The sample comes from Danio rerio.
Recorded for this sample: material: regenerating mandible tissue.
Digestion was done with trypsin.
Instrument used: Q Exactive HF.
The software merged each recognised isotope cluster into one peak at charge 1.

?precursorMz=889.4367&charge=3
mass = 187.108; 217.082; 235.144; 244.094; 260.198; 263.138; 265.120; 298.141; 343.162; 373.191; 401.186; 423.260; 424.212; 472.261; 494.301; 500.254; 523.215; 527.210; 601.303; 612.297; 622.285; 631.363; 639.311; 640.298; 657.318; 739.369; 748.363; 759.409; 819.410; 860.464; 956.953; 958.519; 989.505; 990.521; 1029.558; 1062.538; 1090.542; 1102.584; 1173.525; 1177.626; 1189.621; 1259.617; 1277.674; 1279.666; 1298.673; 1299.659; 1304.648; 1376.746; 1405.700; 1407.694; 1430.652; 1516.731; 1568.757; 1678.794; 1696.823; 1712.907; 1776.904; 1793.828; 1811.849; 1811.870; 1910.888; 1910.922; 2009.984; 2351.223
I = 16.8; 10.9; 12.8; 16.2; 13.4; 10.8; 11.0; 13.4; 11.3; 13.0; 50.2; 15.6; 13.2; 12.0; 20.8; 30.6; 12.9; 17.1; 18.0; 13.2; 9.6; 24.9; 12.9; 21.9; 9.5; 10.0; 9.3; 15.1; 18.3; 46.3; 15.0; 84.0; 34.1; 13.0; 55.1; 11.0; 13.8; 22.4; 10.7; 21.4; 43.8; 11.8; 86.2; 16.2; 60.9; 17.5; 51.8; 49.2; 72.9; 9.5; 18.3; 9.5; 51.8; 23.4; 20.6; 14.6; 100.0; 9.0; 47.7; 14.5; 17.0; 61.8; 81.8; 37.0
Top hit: VSEGNGLVVDQYTDSLETQHAYIK
Estimated probability: 0.99
Chemical formula: C116H180N30O42
Monoisotopic mass: 2665.2871 Da
Mass error: +0.4 ppm
Intensity explained: 48%
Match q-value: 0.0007
Protein match: Fibrinogen beta chain (fgb, Q6NYE1)
Taxon: Danio rerio
Precursor neutral mass: 2665.288 Da
Residues whose order the peaks leave open: V1-S2, E3-N5, G6-L7, I23-K24
Explained peaks:
2009.984 → y17
1405.700 → y12
1910.922 → y16
1304.648 → y11
1568.757 → y13
1811.849 → y15
860.464 → y7
1189.621 → y10
989.505 → y8
631.363 → y5
1678.794 → y14-H2O
1102.584 → y9
640.298 → b7-NH3
494.301 → y4
1696.823 → y14
527.210 → b6-NH3
187.108 → b2
244.094 → internal-DQ
423.260 → y3
759.409 → y6
1090.542 → y19++
298.141 → b3-H2O
260.198 → y2
639.311 → b7-H2O
343.162 → internal-VDQ
265.120 → internal-YT
217.082 → internal-SE
739.369 → b8-NH3
657.318 → b7
1793.828 → y15-H2O